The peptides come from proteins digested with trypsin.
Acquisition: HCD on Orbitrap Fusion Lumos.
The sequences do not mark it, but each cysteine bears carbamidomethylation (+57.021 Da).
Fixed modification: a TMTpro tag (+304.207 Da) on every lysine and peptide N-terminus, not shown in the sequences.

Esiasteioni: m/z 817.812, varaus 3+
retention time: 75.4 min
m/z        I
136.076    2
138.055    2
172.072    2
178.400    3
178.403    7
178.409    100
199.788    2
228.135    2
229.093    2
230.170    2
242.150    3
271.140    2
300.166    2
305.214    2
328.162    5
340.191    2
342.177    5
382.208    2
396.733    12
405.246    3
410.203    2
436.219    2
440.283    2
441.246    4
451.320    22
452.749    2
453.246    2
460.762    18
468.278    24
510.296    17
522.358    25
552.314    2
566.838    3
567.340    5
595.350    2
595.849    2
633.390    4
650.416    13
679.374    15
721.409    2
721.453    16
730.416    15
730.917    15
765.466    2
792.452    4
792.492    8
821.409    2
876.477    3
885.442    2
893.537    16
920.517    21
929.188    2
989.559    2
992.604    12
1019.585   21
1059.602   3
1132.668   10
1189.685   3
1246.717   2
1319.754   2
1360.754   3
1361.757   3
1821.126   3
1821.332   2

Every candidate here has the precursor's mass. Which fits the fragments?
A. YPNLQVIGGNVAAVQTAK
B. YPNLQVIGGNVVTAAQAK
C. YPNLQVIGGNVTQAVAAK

YPNLQVIGGNVVTAAQAK, option B.

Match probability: 99%
Annotation: 451.32 y1 | 522.36 y2 | 650.42 y3 | 721.45 y4 | 792.49 y5 | 893.54 y6 | 992.60 y7 | 1319.75 y11 | 468.28 b1 | 679.37 b3 | 792.45 b4 | 920.52 b5 | 1019.59 b6 | 1132.67 b7 | 1189.69 b8 | 1246.72 b9 | 1360.75 b10 | 633.39 y3-17 | 440.28 a1 | 172.07 int GN | 228.14 int NL | 229.09 int GGN | 242.15 int LQ | 271.14 int GNV | 328.16 int GGNV | 342.18 int IGGN | 453.25 int PNLQ | 552.31 int PNLQV | 136.08 Imm-Y | 305.21 tag ion | 1361.76 b10 M+1